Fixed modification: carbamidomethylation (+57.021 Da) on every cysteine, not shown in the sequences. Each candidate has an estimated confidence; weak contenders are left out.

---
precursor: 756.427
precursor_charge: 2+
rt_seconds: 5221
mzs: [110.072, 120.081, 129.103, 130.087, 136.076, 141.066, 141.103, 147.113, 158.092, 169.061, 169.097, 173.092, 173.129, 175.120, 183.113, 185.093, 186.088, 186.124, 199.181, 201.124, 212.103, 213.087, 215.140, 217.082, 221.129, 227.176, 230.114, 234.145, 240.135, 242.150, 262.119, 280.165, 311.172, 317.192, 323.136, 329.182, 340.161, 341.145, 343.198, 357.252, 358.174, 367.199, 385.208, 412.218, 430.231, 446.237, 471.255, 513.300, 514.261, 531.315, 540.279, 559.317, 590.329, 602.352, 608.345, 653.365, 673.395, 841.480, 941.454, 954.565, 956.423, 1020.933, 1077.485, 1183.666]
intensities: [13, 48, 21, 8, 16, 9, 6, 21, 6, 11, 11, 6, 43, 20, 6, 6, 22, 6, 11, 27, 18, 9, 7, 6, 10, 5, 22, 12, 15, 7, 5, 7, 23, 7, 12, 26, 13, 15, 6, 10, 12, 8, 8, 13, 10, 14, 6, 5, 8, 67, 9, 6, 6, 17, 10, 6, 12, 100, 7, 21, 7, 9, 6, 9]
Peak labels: [(129.103, "y1-H2O"), (130.087, "y1-NH3"), (141.103, "int PA-CO"), (147.113, "y1"), (169.097, "int PA"), (173.129, "a2"), (183.113, "b2-H2O"), (201.124, "b2"), (212.103, "int QT-H2O"), (230.114, "int QT"), (234.145, "y2"), (240.135, "int PAA"), (242.150, "int IQ"), (311.172, "b3-H2O"), (329.182, "b3"), (340.161, "int QTQ-H2O"), (343.198, "int IQT"), (358.174, "int QTQ"), (385.208, "int PTVS"), (412.218, "b4-H2O"), (430.231, "b4"), (471.255, "int IQTQ"), (513.300, "y5-H2O"), (531.315, "y5"), (540.279, "b5-H2O"), (602.352, "y6"), (653.365, "b6-H2O"), (673.395, "y7"), (841.480, "y9"), (954.565, "y10"), (1183.666, "y12")]
Candidate: SIQTQLPAAAPTVSK
Estimated confidence: confident
Could also be: none
Elemental formula: C66H114N18O22
Monoisotopic mass: 1510.8355 Da
Intensity explained: 63%
Protein match: NADH dehydrogenase [ubiquinone] 1 beta subcomplex subunit 9 (C16A3.5, Q18036)
Residues: 149-163
Observed mass: 1510.839 Da
Peptide ends: one end was not made by the enzyme
Residues the ladder does not order: S1-I2, P7-A8, P11-V13

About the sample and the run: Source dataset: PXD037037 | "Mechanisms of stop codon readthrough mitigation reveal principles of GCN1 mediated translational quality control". The study's record names Caenorhabditis elegans and Homo sapiens. Cleavage enzyme: trypsin. MS instrument: Q Exactive HF | fragmentation: HCD.